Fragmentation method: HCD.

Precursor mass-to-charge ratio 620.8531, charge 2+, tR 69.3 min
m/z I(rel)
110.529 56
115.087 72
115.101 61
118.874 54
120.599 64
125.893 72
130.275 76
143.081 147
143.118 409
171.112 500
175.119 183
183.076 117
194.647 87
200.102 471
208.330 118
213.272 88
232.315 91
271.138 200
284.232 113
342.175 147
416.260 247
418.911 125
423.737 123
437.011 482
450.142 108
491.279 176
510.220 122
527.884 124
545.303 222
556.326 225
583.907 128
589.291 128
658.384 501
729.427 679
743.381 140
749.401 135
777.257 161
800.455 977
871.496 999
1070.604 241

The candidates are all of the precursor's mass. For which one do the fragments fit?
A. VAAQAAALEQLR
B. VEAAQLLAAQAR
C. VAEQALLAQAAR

A, i.e. VAAQAAALEQLR.

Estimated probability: 0.99
Assigned peaks: y8 at 871.496 | y7 at 800.455 | y6 at 729.427 | y5 at 658.384 | b2 at 171.112 | int. AQ at 200.102 | a2 at 143.118 | y3 at 416.260 | y10 at 1070.604 | y4 at 545.303 | int. AAQ at 271.138 | y1 at 175.119 | y9-H2O(2+) at 491.279 | int. AA at 143.081 | int. AAQA at 342.175 | int. AA-CO at 115.087